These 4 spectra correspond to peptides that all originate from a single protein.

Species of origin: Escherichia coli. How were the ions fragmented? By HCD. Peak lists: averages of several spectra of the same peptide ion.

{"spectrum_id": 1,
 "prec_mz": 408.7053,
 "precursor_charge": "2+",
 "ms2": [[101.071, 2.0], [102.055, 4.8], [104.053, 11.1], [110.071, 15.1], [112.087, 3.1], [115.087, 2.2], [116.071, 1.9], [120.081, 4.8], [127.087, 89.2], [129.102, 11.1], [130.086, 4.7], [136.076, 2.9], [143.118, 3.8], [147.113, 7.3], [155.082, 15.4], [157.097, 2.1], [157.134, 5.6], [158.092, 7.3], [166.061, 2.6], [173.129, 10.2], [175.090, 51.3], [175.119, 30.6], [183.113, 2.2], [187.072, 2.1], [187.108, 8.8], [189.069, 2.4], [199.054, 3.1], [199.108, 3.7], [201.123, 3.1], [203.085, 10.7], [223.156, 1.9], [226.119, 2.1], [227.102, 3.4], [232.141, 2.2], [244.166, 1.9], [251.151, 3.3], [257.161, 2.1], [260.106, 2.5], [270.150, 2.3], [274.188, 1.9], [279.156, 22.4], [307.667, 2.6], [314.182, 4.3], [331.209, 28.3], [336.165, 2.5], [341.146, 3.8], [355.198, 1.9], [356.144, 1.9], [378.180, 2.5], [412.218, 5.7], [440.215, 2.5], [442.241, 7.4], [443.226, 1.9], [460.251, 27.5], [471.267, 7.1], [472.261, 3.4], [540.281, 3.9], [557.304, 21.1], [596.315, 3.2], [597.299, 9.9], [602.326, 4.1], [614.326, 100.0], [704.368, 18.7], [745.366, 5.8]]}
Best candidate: AMGPEGVR
ID confidence: confident, 99%
Annotation:
y1	175.119
y2	274.188
y3	331.209
y4	460.251
y5	557.304
y5++	279.156
y6	614.326
y6++	307.667
y7	745.366
b2	203.085
b3	260.106
y1-NH3	158.092
y2-NH3	257.161
y3-NH3	314.182
y4-H2O	442.241
y4-NH3	443.226
y5-NH3	540.281
y5-H2O++	270.150
y6-H2O	596.315
y6-NH3	597.299
a2	175.090
internal GP-CO	127.087
internal GV-CO	129.102
internal GP	155.082
internal GV	157.097
internal EG	187.072
internal MG	189.069
internal PE-CO	199.108
internal PE	227.102
internal GPEG	341.146
imm(E)	102.055
imm(M)	104.053
imm(R-NH3)	112.087

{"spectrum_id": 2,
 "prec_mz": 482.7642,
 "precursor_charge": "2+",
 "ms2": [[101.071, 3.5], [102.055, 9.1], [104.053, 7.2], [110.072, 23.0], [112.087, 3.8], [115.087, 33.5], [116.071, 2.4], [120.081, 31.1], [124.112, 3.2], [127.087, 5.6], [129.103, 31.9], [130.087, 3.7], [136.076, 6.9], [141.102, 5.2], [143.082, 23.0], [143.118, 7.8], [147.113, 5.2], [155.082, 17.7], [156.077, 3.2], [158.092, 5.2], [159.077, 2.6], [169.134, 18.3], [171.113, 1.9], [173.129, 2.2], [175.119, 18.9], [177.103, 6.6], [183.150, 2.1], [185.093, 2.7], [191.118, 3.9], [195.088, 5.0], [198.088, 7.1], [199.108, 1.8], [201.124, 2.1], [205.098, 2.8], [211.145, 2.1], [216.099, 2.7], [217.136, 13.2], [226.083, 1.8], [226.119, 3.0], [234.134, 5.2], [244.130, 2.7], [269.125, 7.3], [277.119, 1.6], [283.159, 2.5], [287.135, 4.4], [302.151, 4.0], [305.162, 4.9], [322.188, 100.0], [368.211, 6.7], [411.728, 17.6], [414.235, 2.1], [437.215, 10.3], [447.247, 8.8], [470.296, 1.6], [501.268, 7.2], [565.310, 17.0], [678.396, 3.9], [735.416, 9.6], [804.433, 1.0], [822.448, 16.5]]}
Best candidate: AASGIKDFR
ID confidence: confident, 99%
Annotation:
y1	175.119
y2	322.188
y3	437.215
y4	565.310
y4++	283.159
y5	678.396
y6	735.416
y6++	368.211
y7	822.448
y7++	411.728
y8++	447.247
b2	143.082
b4	287.135
y1-NH3	158.092
y2-NH3	305.162
y7-H2O	804.433
b4-H2O	269.125
a2	115.087
internal GI-CO	143.118
internal AS	159.077
internal GI	171.113
internal ASG-H2O	198.088
internal ASG	216.099
internal KD	244.130
internal GIKD	414.235
imm(R-NH3)	112.087
imm(F)	120.081

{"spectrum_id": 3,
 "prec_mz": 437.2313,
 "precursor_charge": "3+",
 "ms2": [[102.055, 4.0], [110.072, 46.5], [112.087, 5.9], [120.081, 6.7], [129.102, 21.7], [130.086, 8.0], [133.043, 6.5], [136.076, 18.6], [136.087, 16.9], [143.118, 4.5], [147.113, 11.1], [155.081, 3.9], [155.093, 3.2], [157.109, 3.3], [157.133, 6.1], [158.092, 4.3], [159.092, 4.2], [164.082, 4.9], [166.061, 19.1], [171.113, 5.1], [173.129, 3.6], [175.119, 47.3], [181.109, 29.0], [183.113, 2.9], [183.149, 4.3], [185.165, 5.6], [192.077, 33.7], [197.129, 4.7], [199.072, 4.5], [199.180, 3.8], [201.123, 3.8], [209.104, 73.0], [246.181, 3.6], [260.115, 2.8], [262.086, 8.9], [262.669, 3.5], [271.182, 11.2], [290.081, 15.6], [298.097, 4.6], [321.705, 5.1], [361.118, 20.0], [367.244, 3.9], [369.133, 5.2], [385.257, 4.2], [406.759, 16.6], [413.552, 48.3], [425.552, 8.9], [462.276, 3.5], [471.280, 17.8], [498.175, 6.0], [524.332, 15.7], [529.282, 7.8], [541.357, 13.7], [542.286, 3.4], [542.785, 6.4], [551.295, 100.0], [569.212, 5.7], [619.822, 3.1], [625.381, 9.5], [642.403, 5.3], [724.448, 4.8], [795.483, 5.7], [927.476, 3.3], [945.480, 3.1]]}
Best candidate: AHC[Carbamidomethyl]EAVTPIRR
ID confidence: confident, 99%
Annotation:
y1	175.119
y4	541.357
y4++	271.182
y5	642.403
y5++	321.705
y7++	406.759
y8++	471.280
y9++	551.295
y10++	619.822
y10+++	413.552
b2	209.104
b3	369.133
b4	498.175
b5	569.212
y1-H2O	157.109
y1-NH3	158.092
y4-NH3	524.332
y4-NH3++	262.669
y5-NH3	625.381
y6-NH3	724.448
y7-NH3	795.483
y8-H2O++	462.276
y9-H2O++	542.286
y9-NH3++	542.785
a2	181.109
internal AV-CO	143.118
internal AV	171.113
internal VT-CO	173.129
internal VT-H2O	183.113
internal VT	201.123
internal C[Carbamidomethyl]E-CO	262.086
internal C[Carbamidomethyl]E	290.081
internal HC[Carbamidomethyl]	298.097
internal C[Carbamidomethyl]EA	361.118
internal PIR	367.244
imm(E)	102.055
imm(H)	110.072
imm(R-NH3)	112.087
imm(C(cam))	133.043

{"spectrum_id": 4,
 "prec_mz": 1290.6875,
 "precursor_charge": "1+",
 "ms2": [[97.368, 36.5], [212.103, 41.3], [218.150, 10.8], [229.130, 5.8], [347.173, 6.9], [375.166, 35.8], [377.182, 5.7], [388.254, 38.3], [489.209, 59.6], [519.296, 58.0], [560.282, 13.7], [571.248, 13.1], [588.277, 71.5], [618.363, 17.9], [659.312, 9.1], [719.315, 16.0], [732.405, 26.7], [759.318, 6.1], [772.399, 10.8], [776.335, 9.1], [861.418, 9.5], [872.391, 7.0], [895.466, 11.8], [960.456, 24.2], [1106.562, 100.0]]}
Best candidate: AIPNYNVMGLAK
ID confidence: confident, 99%
Annotation:
y2	218.150
y4	388.254
y5	519.296
y6	618.363
y7	732.405
y8	895.466
y10	1106.562
b7	772.399
b9	960.456
internal PN	212.103
internal PNY	375.166
internal YNV	377.182
internal PNYN	489.209
internal PNYNV	588.277
internal PNYNVM	719.315

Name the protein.
Enoyl-[acyl-carrier-protein] reductase [NADH] FabI (fabI, P0AEK4).

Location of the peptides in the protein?
AIPNYNVMGLAK (152-163), AMGPEGVR (176-183), AASGIKDFR (196-204), AHCEAVTPIRR (208-218).

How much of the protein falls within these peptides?
Coverage 15% (40/262 residues).